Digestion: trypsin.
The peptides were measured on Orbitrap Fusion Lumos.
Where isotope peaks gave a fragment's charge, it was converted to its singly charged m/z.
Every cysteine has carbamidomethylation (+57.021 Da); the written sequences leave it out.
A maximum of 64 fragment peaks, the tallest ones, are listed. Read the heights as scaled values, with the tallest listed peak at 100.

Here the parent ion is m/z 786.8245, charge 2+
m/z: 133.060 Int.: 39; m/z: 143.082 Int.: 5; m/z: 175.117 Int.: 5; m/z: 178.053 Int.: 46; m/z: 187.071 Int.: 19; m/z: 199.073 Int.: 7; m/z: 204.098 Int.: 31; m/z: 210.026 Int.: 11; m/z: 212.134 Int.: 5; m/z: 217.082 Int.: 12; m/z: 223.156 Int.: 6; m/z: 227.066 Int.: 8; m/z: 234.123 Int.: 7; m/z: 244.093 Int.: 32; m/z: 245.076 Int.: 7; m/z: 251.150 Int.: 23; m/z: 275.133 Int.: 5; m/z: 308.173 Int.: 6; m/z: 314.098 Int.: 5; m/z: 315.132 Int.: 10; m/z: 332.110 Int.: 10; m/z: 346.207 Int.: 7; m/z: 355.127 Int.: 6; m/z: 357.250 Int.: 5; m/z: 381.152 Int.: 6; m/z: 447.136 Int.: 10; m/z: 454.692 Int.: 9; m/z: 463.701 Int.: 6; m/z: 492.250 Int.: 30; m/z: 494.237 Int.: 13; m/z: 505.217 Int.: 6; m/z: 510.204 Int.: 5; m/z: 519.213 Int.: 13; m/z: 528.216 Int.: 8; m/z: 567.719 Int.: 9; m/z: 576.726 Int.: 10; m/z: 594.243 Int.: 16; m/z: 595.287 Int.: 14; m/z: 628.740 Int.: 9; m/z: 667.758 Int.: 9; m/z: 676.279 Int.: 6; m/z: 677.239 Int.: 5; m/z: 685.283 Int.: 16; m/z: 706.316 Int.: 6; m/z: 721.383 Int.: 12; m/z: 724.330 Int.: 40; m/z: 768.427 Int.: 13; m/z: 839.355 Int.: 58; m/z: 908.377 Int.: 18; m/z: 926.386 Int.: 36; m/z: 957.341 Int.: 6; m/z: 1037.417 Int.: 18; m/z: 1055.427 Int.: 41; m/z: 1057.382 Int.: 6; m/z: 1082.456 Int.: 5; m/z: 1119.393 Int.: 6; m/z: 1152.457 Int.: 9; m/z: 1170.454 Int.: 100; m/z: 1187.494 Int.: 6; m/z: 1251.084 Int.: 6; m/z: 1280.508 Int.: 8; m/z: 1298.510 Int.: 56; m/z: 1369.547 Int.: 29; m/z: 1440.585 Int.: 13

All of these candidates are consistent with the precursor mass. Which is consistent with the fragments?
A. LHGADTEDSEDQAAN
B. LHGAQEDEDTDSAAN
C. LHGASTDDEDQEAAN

Result: A, LHGADTEDSEDQAAN.

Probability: 99%
Annotation:
133.060,y1
204.098,y2
275.133,y3
251.150,b2
308.173,b3
494.237,b5
595.287,b6
724.330,b7
839.355,b8
926.386,b9
463.701,b9^2
1055.427,b10
528.216,b10^2
1170.454,b11
1298.510,b12
1369.547,b13
685.283,b13^2
1440.585,b14
187.071,y2-NH3
706.316,b7-H2O
908.377,b9-H2O
454.692,b9-H2O^2
1037.417,b10-H2O
519.213,b10-H2O^2
1152.457,b11-H2O
576.726,b11-H2O^2
1280.508,b12-H2O
676.279,b13-H2O^2
223.156,a2
143.082,int. AA
199.073,int. DT-H2O
217.082,int. DT
227.066,int. ED-H2O
244.093,int. DQ
245.076,int. ED
314.098,int. EDS-H2O
315.132,int. DQA
332.110,int. EDS
381.152,int. HGAD
447.136,int. DSED